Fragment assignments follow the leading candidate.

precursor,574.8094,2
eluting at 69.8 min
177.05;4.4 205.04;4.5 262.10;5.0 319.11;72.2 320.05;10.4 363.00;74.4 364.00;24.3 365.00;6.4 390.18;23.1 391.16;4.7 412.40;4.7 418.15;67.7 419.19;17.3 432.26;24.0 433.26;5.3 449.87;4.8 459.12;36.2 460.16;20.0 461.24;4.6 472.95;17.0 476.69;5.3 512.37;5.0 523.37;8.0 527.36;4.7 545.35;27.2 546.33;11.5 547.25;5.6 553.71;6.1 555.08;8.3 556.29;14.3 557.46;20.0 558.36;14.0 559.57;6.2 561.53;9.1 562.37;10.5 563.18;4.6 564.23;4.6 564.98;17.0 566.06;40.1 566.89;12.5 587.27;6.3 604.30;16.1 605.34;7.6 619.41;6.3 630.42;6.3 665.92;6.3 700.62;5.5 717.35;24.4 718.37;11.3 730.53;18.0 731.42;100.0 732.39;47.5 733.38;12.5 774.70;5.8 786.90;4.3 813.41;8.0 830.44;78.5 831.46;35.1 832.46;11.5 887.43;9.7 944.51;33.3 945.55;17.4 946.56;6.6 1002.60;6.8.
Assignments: 262.10 (y2 +DK), 432.26 (y4 +LG), 545.35 (y5 +I), 731.42 (y6 +W), 830.44 (y7 +V), 944.51 (y8 +N), 472.95 (y8^2), 205.04 (b2 +GF), 418.15 (b4 +NV), 604.30 (b5 +W), 717.35 (b6 +I), 887.43 (b8 +LG), 1002.60 (b9 +D), 527.36 (y5-H2O), 587.27 (b5-NH3), 177.05 (a2), 390.18 (a4), 319.11 (y3 or b3), 566.06 (p-H2O^2), 419.19 (b4 M+1), 433.26 (y4 M+1), 605.34 (b5 M+1), 718.37 (b6 M+1), 732.39 (y6 M+1), 831.46 (y7 M+1), 945.55 (y8 M+1)
Candidates, best first: {"GFNVWILGDK": "99%"}
PTMs: none
Error: +1.4 ppm
Share of listed intensity explained: 61%
Cleavages seen: 7 of 9

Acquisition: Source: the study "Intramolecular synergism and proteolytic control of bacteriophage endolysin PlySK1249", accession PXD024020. The study's record names Streptococcus agalactiae FSL S3-026 and Streptococcus dysgalactiae subsp. equisimilis SK1249. Peptidoglycan digests were filtered (5 kDa) and C18-desalted; gel bands and FASP-digested fractions were trypsin-digested. Nano-LC C18 reversed phase, data-dependent HCD on Q Exactive Plus or Orbitrap Fusion. Cleavage enzyme: trypsin. Fragment masses are of low resolution, good to about 0.5 m/z.